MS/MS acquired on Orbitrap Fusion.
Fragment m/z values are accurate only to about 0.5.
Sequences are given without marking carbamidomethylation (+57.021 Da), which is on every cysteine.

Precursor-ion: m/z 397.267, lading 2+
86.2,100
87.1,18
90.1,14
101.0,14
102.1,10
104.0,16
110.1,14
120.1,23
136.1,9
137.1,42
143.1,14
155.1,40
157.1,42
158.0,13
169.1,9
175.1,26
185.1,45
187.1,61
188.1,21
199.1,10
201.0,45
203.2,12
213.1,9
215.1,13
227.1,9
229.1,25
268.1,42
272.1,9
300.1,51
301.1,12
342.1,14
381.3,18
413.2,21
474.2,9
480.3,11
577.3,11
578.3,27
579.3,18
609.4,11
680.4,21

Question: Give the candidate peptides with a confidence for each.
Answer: LAEVILK[+8.0142] (very strong, 99%)

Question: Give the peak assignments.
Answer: 137.1 y1-H2O, 155.1 y1, 157.1 a2, 185.1 b2, 268.1 y2, 381.3 y3, 413.2 b4, 480.3 y4, 609.4 y5, 680.4 y6

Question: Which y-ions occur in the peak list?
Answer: y1, y2, y3, y4, y5 and y6.

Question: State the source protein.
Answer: Histone deacetylase 7 (HDAC7, Q8WUI4), residues 89 to 95.

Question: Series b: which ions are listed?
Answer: b2 and b4.